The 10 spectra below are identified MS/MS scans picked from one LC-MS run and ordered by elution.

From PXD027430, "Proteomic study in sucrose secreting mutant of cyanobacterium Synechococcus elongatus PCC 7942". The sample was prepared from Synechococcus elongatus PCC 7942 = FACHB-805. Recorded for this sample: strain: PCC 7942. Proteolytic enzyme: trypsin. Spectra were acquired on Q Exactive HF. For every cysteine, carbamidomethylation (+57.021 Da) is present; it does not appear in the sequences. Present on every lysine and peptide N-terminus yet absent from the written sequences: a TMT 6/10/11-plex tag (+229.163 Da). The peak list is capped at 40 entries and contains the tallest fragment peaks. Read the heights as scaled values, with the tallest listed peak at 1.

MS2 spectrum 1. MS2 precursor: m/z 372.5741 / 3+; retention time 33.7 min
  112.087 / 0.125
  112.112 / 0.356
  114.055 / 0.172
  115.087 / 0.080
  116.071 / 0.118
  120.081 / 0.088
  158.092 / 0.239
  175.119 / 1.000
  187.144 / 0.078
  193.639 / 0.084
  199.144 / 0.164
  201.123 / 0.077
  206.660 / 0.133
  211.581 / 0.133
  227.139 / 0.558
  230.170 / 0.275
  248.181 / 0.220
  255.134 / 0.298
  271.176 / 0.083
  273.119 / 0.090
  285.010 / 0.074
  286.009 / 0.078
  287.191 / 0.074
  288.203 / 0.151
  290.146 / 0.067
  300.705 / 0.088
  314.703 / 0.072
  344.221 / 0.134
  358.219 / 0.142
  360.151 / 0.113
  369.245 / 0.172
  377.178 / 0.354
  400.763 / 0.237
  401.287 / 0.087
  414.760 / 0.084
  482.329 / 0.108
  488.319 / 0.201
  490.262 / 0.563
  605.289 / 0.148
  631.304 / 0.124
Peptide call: RLESLLR
Confidence: confident
Could also be: none
Ion assignments:
  112.087 / 0.125 [immonium R-NH3]
  112.112 / 0.356 [?]
  114.055 / 0.172 [?]
  115.087 / 0.080 [?]
  116.071 / 0.118 [?]
  120.081 / 0.088 [?]
  158.092 / 0.239 [y1-NH3]
  175.119 / 1.000 [y1]
  187.144 / 0.078 [?]
  193.639 / 0.084 [b1++]
  199.144 / 0.164 [?]
  201.123 / 0.077 [?]
  206.660 / 0.133 [?]
  211.581 / 0.133 [?]
  227.139 / 0.558 [?]
  230.170 / 0.275 [whole tag]
  248.181 / 0.220 [?]
  255.134 / 0.298 [?]
  271.176 / 0.083 [y2-NH3]
  273.119 / 0.090 [?]
  285.010 / 0.074 [?]
  286.009 / 0.078 [?]
  287.191 / 0.074 [?]
  288.203 / 0.151 [y2]
  290.146 / 0.067 [?]
  300.705 / 0.088 [?]
  314.703 / 0.072 [b3++]
  344.221 / 0.134 [?]
  358.219 / 0.142 [b4++]
  360.151 / 0.113 [?]
  369.245 / 0.172 [?]
  377.178 / 0.354 [?]
  400.763 / 0.237 [?]
  401.287 / 0.087 [y3]
  414.760 / 0.084 [b5++]
  482.329 / 0.108 [b2-NH3]
  488.319 / 0.201 [y4]
  490.262 / 0.563 [?]
  605.289 / 0.148 [?]
  631.304 / 0.124 [?]

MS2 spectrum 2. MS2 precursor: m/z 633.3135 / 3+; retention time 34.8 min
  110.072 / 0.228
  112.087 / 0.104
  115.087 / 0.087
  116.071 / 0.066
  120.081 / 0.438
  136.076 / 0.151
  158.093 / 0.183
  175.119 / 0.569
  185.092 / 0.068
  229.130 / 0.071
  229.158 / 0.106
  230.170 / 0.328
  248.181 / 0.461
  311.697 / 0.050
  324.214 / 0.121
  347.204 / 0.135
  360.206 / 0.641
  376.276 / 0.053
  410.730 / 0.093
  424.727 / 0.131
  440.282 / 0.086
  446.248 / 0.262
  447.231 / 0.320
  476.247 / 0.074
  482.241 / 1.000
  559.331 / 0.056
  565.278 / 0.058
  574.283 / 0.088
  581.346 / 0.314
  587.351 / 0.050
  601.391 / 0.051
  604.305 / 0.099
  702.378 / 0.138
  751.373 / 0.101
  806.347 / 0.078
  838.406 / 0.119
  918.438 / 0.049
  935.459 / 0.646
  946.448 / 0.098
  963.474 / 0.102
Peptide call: ARFDEDPSFQETAR
Confidence: confident
Could also be: none
Ion assignments:
  110.072 / 0.228 [?]
  112.087 / 0.104 [immonium R-NH3]
  115.087 / 0.087 [?]
  116.071 / 0.066 [?]
  120.081 / 0.438 [immonium F]
  136.076 / 0.151 [?]
  158.093 / 0.183 [y1-NH3]
  175.119 / 0.569 [y1]
  185.092 / 0.068 [int(PS)]
  229.130 / 0.071 [y2-NH3]
  229.158 / 0.106 [b2++]
  230.170 / 0.328 [whole tag]
  248.181 / 0.461 [?]
  311.697 / 0.050 [?]
  324.214 / 0.121 [?]
  347.204 / 0.135 [y3]
  360.206 / 0.641 [b4++]
  376.276 / 0.053 [?]
  410.730 / 0.093 [?]
  424.727 / 0.131 [b5++]
  440.282 / 0.086 [b2-NH3]
  446.248 / 0.262 [?]
  447.231 / 0.320 [?]
  476.247 / 0.074 [y4]
  482.241 / 1.000 [b6++]
  559.331 / 0.056 [?]
  565.278 / 0.058 [b8-H2O++]
  574.283 / 0.088 [b8++]
  581.346 / 0.314 [?]
  587.351 / 0.050 [b3-NH3]
  601.391 / 0.051 [?]
  604.305 / 0.099 [y5]
  702.378 / 0.138 [b4-NH3]
  751.373 / 0.101 [y6]
  806.347 / 0.078 [?]
  838.406 / 0.119 [y7]
  918.438 / 0.049 [y8-NH3]
  935.459 / 0.646 [y8]
  946.448 / 0.098 [b6-NH3]
  963.474 / 0.102 [b6]

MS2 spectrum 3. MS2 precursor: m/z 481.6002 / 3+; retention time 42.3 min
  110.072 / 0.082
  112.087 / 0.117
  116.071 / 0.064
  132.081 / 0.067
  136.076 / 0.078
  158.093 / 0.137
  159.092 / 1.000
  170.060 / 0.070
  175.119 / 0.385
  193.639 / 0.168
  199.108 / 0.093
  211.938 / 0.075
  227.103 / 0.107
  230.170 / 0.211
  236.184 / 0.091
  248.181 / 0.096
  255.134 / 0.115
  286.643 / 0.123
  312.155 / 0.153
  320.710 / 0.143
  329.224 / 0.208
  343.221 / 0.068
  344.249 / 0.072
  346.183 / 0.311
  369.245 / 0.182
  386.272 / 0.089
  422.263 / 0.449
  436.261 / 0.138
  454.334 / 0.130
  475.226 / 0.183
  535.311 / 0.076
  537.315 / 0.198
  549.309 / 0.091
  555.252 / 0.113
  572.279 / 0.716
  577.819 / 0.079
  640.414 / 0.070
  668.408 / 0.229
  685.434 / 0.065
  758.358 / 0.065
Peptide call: RIWWPEGNR
Confidence: confident
Could also be: none
Ion assignments:
  110.072 / 0.082 [?]
  112.087 / 0.117 [immonium R-NH3]
  116.071 / 0.064 [?]
  132.081 / 0.067 [?]
  136.076 / 0.078 [?]
  158.093 / 0.137 [y1-NH3]
  159.092 / 1.000 [immonium W]
  170.060 / 0.070 [?]
  175.119 / 0.385 [y1]
  193.639 / 0.168 [b1++]
  199.108 / 0.093 [int(PE-CO)]
  211.938 / 0.075 [?]
  227.103 / 0.107 [int(PE)]
  230.170 / 0.211 [whole tag]
  236.184 / 0.091 [?]
  248.181 / 0.096 [?]
  255.134 / 0.115 [?]
  286.643 / 0.123 [y5++]
  312.155 / 0.153 [?]
  320.710 / 0.143 [?]
  329.224 / 0.208 [?]
  343.221 / 0.068 [b3++]
  344.249 / 0.072 [?]
  346.183 / 0.311 [y3]
  369.245 / 0.182 [?]
  386.272 / 0.089 [b1]
  422.263 / 0.449 [?]
  436.261 / 0.138 [b4++]
  454.334 / 0.130 [?]
  475.226 / 0.183 [y4]
  535.311 / 0.076 [?]
  537.315 / 0.198 [?]
  549.309 / 0.091 [b6++]
  555.252 / 0.113 [y5-NH3]
  572.279 / 0.716 [y5]
  577.819 / 0.079 [b7++]
  640.414 / 0.070 [?]
  668.408 / 0.229 [b3-NH3]
  685.434 / 0.065 [b3]
  758.358 / 0.065 [y6]

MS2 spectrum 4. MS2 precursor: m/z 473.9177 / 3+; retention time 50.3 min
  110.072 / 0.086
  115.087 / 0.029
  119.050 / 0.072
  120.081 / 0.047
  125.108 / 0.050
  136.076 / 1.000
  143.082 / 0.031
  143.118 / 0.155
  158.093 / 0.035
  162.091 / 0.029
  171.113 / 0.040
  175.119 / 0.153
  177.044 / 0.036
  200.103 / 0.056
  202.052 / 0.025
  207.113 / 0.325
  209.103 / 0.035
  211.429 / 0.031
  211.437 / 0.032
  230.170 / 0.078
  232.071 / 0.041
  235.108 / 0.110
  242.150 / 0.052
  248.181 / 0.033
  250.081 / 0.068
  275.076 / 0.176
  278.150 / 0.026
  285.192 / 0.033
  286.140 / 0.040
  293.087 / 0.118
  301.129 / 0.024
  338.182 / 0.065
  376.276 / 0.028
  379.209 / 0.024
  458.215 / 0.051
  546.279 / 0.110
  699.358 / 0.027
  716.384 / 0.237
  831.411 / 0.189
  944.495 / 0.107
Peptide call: GSDLGGDMVIAR
Confidence: fairly confident
Could also be: none
Ion assignments:
  110.072 / 0.086 [?]
  115.087 / 0.029 [?]
  119.050 / 0.072 [?]
  120.081 / 0.047 [?]
  125.108 / 0.050 [?]
  136.076 / 1.000 [?]
  143.082 / 0.031 [?]
  143.118 / 0.155 [?]
  158.093 / 0.035 [y1-NH3]
  162.091 / 0.029 [?]
  171.113 / 0.040 [?]
  175.119 / 0.153 [y1]
  177.044 / 0.036 [?]
  200.103 / 0.056 [?]
  202.052 / 0.025 [?]
  207.113 / 0.325 [?]
  209.103 / 0.035 [?]
  211.429 / 0.031 [?]
  211.437 / 0.032 [?]
  230.170 / 0.078 [whole tag]
  232.071 / 0.041 [?]
  235.108 / 0.110 [?]
  242.150 / 0.052 [?]
  248.181 / 0.033 [?]
  250.081 / 0.068 [?]
  275.076 / 0.176 [?]
  278.150 / 0.026 [?]
  285.192 / 0.033 [?]
  286.140 / 0.040 [?]
  293.087 / 0.118 [?]
  301.129 / 0.024 [?]
  338.182 / 0.065 [?]
  376.276 / 0.028 [?]
  379.209 / 0.024 [?]
  458.215 / 0.051 [?]
  546.279 / 0.110 [?]
  699.358 / 0.027 [?]
  716.384 / 0.237 [b6]
  831.411 / 0.189 [b7]
  944.495 / 0.107 [?]

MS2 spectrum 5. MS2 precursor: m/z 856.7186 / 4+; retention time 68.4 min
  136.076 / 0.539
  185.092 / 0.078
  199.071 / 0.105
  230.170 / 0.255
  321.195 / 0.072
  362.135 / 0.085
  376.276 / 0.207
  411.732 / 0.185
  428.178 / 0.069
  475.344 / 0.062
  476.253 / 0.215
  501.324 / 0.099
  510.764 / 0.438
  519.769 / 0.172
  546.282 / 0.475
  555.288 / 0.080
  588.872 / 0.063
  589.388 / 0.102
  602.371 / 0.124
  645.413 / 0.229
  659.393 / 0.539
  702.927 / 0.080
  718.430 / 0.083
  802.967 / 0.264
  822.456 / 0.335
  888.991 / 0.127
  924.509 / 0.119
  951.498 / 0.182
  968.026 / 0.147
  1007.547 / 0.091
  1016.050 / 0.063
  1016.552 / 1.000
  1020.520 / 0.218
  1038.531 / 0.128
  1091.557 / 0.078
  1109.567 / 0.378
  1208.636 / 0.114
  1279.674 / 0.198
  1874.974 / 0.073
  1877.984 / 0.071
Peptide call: GLTTGYESAVAIPSAGDAEDLTKENVK
Confidence: confident
Could also be: none
Ion assignments:
  136.076 / 0.539 [immonium Y]
  185.092 / 0.078 [int(PS)]
  199.071 / 0.105 [?]
  230.170 / 0.255 [whole tag]
  321.195 / 0.072 [?]
  362.135 / 0.085 [?]
  376.276 / 0.207 [y1]
  411.732 / 0.185 [?]
  428.178 / 0.069 [int(PSAGD)]
  475.344 / 0.062 [y2]
  476.253 / 0.215 [?]
  501.324 / 0.099 [b3]
  510.764 / 0.438 [?]
  519.769 / 0.172 [?]
  546.282 / 0.475 [?]
  555.288 / 0.080 [?]
  588.872 / 0.063 [y6++]
  589.388 / 0.102 [y3]
  602.371 / 0.124 [b4]
  645.413 / 0.229 [y7++]
  659.393 / 0.539 [b5]
  702.927 / 0.080 [y8++]
  718.430 / 0.083 [y4]
  802.967 / 0.264 [y10++]
  822.456 / 0.335 [b6]
  888.991 / 0.127 [y12++]
  924.509 / 0.119 [y13++]
  951.498 / 0.182 [b7]
  968.026 / 0.147 [y14++]
  1007.547 / 0.091 [y15-H2O++]
  1016.050 / 0.063 [?]
  1016.552 / 1.000 [y15++]
  1020.520 / 0.218 [b8-H2O]
  1038.531 / 0.128 [b8]
  1091.557 / 0.078 [b9-H2O]
  1109.567 / 0.378 [b9]
  1208.636 / 0.114 [b10]
  1279.674 / 0.198 [b11]
  1874.974 / 0.073 [?]
  1877.984 / 0.071 [?]

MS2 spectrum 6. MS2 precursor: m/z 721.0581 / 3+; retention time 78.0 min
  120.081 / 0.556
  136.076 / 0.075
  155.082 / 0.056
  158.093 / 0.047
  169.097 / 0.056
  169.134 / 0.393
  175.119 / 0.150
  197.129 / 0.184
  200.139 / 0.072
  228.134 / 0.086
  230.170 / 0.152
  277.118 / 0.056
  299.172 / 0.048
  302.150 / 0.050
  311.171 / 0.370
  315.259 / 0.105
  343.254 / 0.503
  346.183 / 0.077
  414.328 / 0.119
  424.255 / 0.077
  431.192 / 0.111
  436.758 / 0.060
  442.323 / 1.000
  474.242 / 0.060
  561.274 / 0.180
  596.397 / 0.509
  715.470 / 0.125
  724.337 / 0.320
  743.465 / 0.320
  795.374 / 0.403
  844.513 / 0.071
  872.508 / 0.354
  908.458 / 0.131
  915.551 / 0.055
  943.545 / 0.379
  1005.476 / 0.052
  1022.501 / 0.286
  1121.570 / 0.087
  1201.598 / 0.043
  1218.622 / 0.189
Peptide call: LVPGFEAPVNLAYSQGNR
Confidence: confident
Could also be: none
Ion assignments:
  120.081 / 0.556 [immonium F]
  136.076 / 0.075 [immonium Y]
  155.082 / 0.056 [int(PG)]
  158.093 / 0.047 [y1-NH3]
  169.097 / 0.056 [int(AP)]
  169.134 / 0.393 [int(VP-CO)]
  175.119 / 0.150 [y1]
  197.129 / 0.184 [int(VP)]
  200.139 / 0.072 [int(NL-CO)]
  228.134 / 0.086 [int(NL)]
  230.170 / 0.152 [whole tag]
  277.118 / 0.056 [int(FE)]
  299.172 / 0.048 [int(NLA)]
  302.150 / 0.050 [int(PGF)]
  311.171 / 0.370 [int(PVN)]
  315.259 / 0.105 [a1]
  343.254 / 0.503 [b1]
  346.183 / 0.077 [y3]
  414.328 / 0.119 [a2]
  424.255 / 0.077 [int(PVNL)]
  431.192 / 0.111 [int(PGFE)]
  436.758 / 0.060 [?]
  442.323 / 1.000 [b2]
  474.242 / 0.060 [y4]
  561.274 / 0.180 [y5]
  596.397 / 0.509 [b4]
  715.470 / 0.125 [a5]
  724.337 / 0.320 [y6]
  743.465 / 0.320 [b5]
  795.374 / 0.403 [y7]
  844.513 / 0.071 [a6]
  872.508 / 0.354 [b6]
  908.458 / 0.131 [y8]
  915.551 / 0.055 [a7]
  943.545 / 0.379 [b7]
  1005.476 / 0.052 [y9-NH3]
  1022.501 / 0.286 [y9]
  1121.570 / 0.087 [y10]
  1201.598 / 0.043 [y11-NH3]
  1218.622 / 0.189 [y11]

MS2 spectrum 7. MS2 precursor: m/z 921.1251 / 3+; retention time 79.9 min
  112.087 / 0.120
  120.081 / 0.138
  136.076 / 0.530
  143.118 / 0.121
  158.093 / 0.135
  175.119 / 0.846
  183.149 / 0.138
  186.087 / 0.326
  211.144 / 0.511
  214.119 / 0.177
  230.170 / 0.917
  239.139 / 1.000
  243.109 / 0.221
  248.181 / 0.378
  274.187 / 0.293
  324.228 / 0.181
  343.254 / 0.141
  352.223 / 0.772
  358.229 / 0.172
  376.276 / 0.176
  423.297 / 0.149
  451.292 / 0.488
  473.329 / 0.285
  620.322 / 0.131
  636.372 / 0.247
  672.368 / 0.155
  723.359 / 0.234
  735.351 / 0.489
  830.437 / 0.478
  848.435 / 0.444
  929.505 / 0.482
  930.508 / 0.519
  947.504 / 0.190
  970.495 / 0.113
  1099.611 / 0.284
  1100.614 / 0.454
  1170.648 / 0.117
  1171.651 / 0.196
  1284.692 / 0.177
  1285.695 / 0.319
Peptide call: QFDDLVESYAGQELSEYNLRR
Confidence: fairly confident
Could also be: none
Ion assignments:
  112.087 / 0.120 [immonium R-NH3]
  120.081 / 0.138 [immonium F]
  136.076 / 0.530 [immonium Y]
  143.118 / 0.121 [?]
  158.093 / 0.135 [y1-NH3]
  175.119 / 0.846 [y1]
  183.149 / 0.138 [?]
  186.087 / 0.326 [?]
  211.144 / 0.511 [?]
  214.119 / 0.177 [?]
  230.170 / 0.917 [whole tag]
  239.139 / 1.000 [?]
  243.109 / 0.221 [?]
  248.181 / 0.378 [?]
  274.187 / 0.293 [?]
  324.228 / 0.181 [?]
  343.254 / 0.141 [?]
  352.223 / 0.772 [?]
  358.229 / 0.172 [b1]
  376.276 / 0.176 [?]
  423.297 / 0.149 [?]
  451.292 / 0.488 [?]
  473.329 / 0.285 [?]
  620.322 / 0.131 [b3]
  636.372 / 0.247 [?]
  672.368 / 0.155 [?]
  723.359 / 0.234 [?]
  735.351 / 0.489 [b4]
  830.437 / 0.478 [?]
  848.435 / 0.444 [b5]
  929.505 / 0.482 [?]
  930.508 / 0.519 [?]
  947.504 / 0.190 [b6]
  970.495 / 0.113 [?]
  1099.611 / 0.284 [?]
  1100.614 / 0.454 [?]
  1170.648 / 0.117 [?]
  1171.651 / 0.196 [?]
  1284.692 / 0.177 [?]
  1285.695 / 0.319 [?]

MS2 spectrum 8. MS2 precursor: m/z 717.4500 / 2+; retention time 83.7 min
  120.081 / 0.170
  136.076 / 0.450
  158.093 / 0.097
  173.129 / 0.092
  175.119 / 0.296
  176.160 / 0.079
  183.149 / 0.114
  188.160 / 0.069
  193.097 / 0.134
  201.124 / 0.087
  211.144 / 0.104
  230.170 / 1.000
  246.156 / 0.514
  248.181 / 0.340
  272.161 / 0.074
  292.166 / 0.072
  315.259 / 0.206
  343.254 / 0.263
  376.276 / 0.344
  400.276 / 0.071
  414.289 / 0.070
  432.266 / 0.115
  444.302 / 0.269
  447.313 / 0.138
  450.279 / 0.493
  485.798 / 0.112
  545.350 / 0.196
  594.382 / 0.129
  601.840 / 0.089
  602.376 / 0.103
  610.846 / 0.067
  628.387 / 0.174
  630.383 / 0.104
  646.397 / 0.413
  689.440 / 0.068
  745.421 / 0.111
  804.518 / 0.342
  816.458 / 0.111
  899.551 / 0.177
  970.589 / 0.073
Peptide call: ITWPLFAK
Confidence: confident
Could also be: none
Ion assignments:
  120.081 / 0.170 [immonium F]
  136.076 / 0.450 [?]
  158.093 / 0.097 [?]
  173.129 / 0.092 [?]
  175.119 / 0.296 [?]
  176.160 / 0.079 [?]
  183.149 / 0.114 [?]
  188.160 / 0.069 [?]
  193.097 / 0.134 [?]
  201.124 / 0.087 [?]
  211.144 / 0.104 [?]
  230.170 / 1.000 [whole tag]
  246.156 / 0.514 [?]
  248.181 / 0.340 [?]
  272.161 / 0.074 [?]
  292.166 / 0.072 [?]
  315.259 / 0.206 [a1]
  343.254 / 0.263 [b1]
  376.276 / 0.344 [y1]
  400.276 / 0.071 [?]
  414.289 / 0.070 [?]
  432.266 / 0.115 [?]
  444.302 / 0.269 [b2]
  447.313 / 0.138 [y2]
  450.279 / 0.493 [?]
  485.798 / 0.112 [?]
  545.350 / 0.196 [?]
  594.382 / 0.129 [y3]
  601.840 / 0.089 [?]
  602.376 / 0.103 [?]
  610.846 / 0.067 [?]
  628.387 / 0.174 [?]
  630.383 / 0.104 [b3]
  646.397 / 0.413 [?]
  689.440 / 0.068 [?]
  745.421 / 0.111 [?]
  804.518 / 0.342 [y5]
  816.458 / 0.111 [?]
  899.551 / 0.177 [?]
  970.589 / 0.073 [?]

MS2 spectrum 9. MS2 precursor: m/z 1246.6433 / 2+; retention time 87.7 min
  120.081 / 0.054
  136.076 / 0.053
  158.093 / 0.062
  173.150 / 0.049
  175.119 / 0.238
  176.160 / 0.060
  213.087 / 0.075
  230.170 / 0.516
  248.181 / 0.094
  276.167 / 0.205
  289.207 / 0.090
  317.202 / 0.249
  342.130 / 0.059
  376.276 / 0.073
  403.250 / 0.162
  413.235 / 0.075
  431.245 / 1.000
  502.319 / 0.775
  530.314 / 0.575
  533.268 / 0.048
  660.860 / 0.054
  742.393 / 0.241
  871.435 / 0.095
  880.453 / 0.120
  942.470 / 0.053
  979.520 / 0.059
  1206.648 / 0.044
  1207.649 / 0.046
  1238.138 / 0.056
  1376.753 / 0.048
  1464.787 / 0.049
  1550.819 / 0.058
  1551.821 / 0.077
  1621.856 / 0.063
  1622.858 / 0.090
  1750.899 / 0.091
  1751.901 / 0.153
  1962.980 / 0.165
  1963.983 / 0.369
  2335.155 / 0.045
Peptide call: SNVPDEASSGLNLVSFLQETR
Confidence: confident
Could also be: none
Ion assignments:
  120.081 / 0.054 [immonium F]
  136.076 / 0.053 [?]
  158.093 / 0.062 [y1-NH3]
  173.150 / 0.049 [?]
  175.119 / 0.238 [y1]
  176.160 / 0.060 [?]
  213.087 / 0.075 [int(PD)]
  230.170 / 0.516 [whole tag]
  248.181 / 0.094 [?]
  276.167 / 0.205 [y2]
  289.207 / 0.090 [a1]
  317.202 / 0.249 [b1]
  342.130 / 0.059 [int(PDE)]
  376.276 / 0.073 [?]
  403.250 / 0.162 [a2]
  413.235 / 0.075 [b2-H2O]
  431.245 / 1.000 [b2]
  502.319 / 0.775 [a3]
  530.314 / 0.575 [b3]
  533.268 / 0.048 [y4]
  660.860 / 0.054 [?]
  742.393 / 0.241 [b5]
  871.435 / 0.095 [b6]
  880.453 / 0.120 [y7]
  942.470 / 0.053 [b7]
  979.520 / 0.059 [y8]
  1206.648 / 0.044 [y10]
  1207.649 / 0.046 [y10 M+1]
  1238.138 / 0.056 [precursor-NH3++]
  1376.753 / 0.048 [y12]
  1464.787 / 0.049 [?]
  1550.819 / 0.058 [y14]
  1551.821 / 0.077 [y14 M+1]
  1621.856 / 0.063 [y15]
  1622.858 / 0.090 [y15 M+1]
  1750.899 / 0.091 [y16]
  1751.901 / 0.153 [y16 M+1]
  1962.980 / 0.165 [y18]
  1963.983 / 0.369 [y18 M+1]
  2335.155 / 0.045 [?]

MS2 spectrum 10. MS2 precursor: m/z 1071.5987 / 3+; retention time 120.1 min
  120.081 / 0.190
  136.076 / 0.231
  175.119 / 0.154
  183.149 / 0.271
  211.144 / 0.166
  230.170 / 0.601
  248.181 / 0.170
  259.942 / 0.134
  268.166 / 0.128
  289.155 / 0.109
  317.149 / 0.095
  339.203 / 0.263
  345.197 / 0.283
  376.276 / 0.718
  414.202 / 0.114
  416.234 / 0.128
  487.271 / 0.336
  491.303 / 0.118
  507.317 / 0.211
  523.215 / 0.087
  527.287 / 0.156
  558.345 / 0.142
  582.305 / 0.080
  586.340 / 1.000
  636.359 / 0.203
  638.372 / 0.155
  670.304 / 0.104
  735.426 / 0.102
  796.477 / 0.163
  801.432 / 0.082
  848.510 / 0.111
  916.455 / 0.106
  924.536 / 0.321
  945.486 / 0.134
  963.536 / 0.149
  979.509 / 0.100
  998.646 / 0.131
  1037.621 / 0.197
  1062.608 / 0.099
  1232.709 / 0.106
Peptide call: ANAVPIQIPIGAESDFQGIVDLVEMK
Confidence: fairly confident
Could also be: none
Ion assignments:
  120.081 / 0.190 [immonium F]
  136.076 / 0.231 [?]
  175.119 / 0.154 [?]
  183.149 / 0.271 [?]
  211.144 / 0.166 [?]
  230.170 / 0.601 [whole tag]
  248.181 / 0.170 [?]
  259.942 / 0.134 [?]
  268.166 / 0.128 [int(AVP)]
  289.155 / 0.109 [?]
  317.149 / 0.095 [?]
  339.203 / 0.263 [int(PIQ)]
  345.197 / 0.283 [?]
  376.276 / 0.718 [y1]
  414.202 / 0.114 [?]
  416.234 / 0.128 [?]
  487.271 / 0.336 [?]
  491.303 / 0.118 [?]
  507.317 / 0.211 [y2]
  523.215 / 0.087 [?]
  527.287 / 0.156 [?]
  558.345 / 0.142 [?]
  582.305 / 0.080 [?]
  586.340 / 1.000 [?]
  636.359 / 0.203 [y3]
  638.372 / 0.155 [?]
  670.304 / 0.104 [?]
  735.426 / 0.102 [y4]
  796.477 / 0.163 [?]
  801.432 / 0.082 [?]
  848.510 / 0.111 [y5]
  916.455 / 0.106 [?]
  924.536 / 0.321 [?]
  945.486 / 0.134 [?]
  963.536 / 0.149 [y6]
  979.509 / 0.100 [?]
  998.646 / 0.131 [?]
  1037.621 / 0.197 [?]
  1062.608 / 0.099 [y7]
  1232.709 / 0.106 [y9]